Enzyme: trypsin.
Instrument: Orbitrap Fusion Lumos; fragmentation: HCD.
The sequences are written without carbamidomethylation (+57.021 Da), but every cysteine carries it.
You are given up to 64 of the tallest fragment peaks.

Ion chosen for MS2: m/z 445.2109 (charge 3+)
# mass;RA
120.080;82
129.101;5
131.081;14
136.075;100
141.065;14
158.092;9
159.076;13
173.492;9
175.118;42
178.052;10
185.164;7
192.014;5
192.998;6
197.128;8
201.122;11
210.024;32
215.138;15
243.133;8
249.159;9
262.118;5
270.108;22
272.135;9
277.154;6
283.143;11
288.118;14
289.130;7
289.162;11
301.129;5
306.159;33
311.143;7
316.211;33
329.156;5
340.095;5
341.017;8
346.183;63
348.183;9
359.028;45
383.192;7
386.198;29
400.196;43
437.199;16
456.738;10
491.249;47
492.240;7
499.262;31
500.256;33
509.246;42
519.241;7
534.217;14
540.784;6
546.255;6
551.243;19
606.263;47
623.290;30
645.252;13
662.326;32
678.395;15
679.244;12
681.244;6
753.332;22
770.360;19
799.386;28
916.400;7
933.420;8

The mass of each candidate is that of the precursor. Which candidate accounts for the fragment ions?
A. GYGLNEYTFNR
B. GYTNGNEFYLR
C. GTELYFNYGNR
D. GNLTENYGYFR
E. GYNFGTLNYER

C.

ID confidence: high
Peak assignments:
- 136.075: Imm-Y
- 120.080: Imm-F
- 346.183: y3
- 606.263: y5-NH3
- 509.246: y4
- 175.118: y1
- 623.290: y5
- 270.108: b3-H2O
- 753.332: y6-NH3
- 770.360: y6
- 215.138: int(EL-CO)
- 141.065: b2-H2O
- 288.118: b3
- 131.081: a2
- 159.076: b2
- 289.162: y2
- 158.092: y1-NH3
- 249.159: int(LY-CO)
- 272.135: y2-NH3
- 933.420: y7
- 243.133: int(EL)
- 916.400: y7-NH3
- 383.192: b4-H2O
- 277.154: int(LY)
- 546.255: b5-H2O
- 262.118: int(FN)
- 329.156: y3-NH3
Likely interfering peptide: NRLDYHISVQNMMR, 4+, precursor 444.97. Ions: y2 306.159, y3 437.199, b4 499.262, y4 551.243, b5 662.326, b6 799.386